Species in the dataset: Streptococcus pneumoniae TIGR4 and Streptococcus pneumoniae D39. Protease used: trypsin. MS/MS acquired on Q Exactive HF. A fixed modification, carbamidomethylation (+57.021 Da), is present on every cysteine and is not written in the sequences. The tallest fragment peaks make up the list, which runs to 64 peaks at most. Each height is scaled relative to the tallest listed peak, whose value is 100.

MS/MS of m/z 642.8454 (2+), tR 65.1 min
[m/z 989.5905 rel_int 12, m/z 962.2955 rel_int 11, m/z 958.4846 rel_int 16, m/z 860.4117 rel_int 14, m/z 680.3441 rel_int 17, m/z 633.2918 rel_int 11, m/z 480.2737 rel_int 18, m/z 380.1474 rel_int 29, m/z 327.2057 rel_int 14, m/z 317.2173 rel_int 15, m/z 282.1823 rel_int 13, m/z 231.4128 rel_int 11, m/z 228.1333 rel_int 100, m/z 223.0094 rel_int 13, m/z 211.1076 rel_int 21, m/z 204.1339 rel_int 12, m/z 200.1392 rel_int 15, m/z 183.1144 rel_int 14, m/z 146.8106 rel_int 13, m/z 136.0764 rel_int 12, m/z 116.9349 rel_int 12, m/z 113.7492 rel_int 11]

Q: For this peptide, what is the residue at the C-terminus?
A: Lysine [K].

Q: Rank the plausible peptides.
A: LNVVSEYYLGK
Est. probability: 0.99

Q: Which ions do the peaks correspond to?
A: 204.1339: y2, 317.2173: y3, 958.4846: y8, 228.1333: b2, 211.1076: b2-NH3, 200.1392: a2, 136.0764: imm. Y